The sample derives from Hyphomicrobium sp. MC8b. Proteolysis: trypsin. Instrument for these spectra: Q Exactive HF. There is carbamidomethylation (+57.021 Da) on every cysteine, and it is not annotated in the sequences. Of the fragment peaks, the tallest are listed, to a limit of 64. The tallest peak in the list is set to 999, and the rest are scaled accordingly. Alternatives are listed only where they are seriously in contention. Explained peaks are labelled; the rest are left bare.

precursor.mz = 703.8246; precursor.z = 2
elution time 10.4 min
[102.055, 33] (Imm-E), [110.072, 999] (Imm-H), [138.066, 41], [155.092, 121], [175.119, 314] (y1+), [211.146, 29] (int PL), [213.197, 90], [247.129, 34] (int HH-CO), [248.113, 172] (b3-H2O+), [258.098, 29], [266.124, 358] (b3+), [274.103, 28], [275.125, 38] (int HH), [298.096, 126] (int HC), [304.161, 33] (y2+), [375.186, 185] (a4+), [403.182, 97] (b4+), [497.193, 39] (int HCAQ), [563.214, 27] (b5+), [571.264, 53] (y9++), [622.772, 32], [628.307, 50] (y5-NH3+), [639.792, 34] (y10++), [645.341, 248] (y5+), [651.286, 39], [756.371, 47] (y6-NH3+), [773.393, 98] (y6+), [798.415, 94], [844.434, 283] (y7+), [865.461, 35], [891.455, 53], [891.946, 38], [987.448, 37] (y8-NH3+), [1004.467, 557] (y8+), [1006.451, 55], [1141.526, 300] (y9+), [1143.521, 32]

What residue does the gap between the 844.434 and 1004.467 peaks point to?
A difference of 160.033 is observed; it matches cysteine (C) with carbamidomethylation, residue mass 160.031.

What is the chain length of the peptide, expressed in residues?
It has 12 residues.

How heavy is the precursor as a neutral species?
A neutral mass of 1405.635 Da follows from (m/z − 1.00728) × 2.

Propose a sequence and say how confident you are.
AGHHCAQPLMER
Match probability: 99%